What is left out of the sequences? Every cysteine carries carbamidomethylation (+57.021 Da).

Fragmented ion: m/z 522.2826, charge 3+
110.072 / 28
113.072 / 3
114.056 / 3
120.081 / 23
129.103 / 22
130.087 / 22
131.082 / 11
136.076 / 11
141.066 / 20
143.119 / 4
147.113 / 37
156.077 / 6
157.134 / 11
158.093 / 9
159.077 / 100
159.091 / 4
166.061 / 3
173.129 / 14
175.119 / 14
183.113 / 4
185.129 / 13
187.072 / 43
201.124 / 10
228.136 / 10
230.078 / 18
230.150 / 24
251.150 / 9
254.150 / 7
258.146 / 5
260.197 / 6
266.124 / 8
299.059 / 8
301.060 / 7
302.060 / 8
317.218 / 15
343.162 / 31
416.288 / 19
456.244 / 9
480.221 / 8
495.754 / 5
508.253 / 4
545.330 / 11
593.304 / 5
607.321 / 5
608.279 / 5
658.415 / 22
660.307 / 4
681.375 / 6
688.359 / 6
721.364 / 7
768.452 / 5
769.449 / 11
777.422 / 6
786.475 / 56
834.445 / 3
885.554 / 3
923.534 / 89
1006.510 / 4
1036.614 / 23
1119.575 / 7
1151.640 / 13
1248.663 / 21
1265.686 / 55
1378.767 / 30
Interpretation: DALNDIHQLEVGIK
Match probability: 99%
Modifications: none
Theoretical neutral mass: 1563.8257 Da
Bonds covered: 12 of 13
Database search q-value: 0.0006
Protein: Pyruvate carboxylase (SMACR_05967, A0A8S8ZUM7)
Position in protein: 651-664
Species: Sordaria macrospora
Observed mass: 1563.826 Da
Order not shown by the fragments: D1-A2
Interpreted peaks:
110.07 → immonium H
129.10 → y1-H2O+
130.09 → y1-NH3+
147.11 → y1+
157.13 → int AL-CO
159.08 → a2+
185.13 → int AL
187.07 → b2+
228.14 → int LN
230.08 → int ND
251.15 → int IH
260.20 → y2+
266.12 → int HQ
317.22 → y3+
343.16 → int LND
416.29 → y4+
456.24 → int LNDI
480.22 → int NDIH
508.25 → int HQLE
545.33 → y5+
658.42 → y6+
681.38 → y12-NH3++
769.45 → y7-NH3+
786.48 → y7+
923.53 → y8+
1036.61 → y9+
1151.64 → y10+
1248.66 → y11-NH3+
1265.69 → y11+
1378.77 → y12+

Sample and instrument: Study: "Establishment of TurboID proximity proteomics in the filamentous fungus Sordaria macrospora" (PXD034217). Taxonomy: Sordaria macrospora. The proteins underwent trypsin digestion. Run on Q Exactive HF. Note that fragments of known charge are reported as if singly charged.